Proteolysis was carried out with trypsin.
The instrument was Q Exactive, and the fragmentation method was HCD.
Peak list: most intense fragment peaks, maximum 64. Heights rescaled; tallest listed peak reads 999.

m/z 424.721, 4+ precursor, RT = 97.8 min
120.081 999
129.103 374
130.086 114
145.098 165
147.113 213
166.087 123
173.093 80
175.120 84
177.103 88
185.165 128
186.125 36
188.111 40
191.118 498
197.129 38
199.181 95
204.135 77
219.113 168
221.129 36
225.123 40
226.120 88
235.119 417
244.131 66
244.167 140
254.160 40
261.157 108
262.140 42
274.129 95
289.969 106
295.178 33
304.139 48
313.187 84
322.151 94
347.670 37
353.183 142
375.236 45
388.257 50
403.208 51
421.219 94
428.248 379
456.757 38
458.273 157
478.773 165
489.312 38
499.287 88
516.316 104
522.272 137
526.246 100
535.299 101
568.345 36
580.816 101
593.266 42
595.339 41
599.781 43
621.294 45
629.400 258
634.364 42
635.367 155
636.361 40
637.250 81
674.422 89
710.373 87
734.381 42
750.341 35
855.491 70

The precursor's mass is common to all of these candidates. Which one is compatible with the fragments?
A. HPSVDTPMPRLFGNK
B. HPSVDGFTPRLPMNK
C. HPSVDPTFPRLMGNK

B, that is, HPSVDGFTPRLPMNK.

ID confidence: 99%
Identified fragments:
120.081,F immonium
129.103,y1-H2O
130.086,y1-NH3
147.113,y1
235.119,b2
244.131,y2-NH3
261.157,y2
304.139,b3-H2O
322.151,b3
403.208,b11 3+
421.219,b4
428.248,y7 2+
478.773,y8 2+
580.816,y10 2+
593.266,b6
595.339,int PRLPM
855.491,y7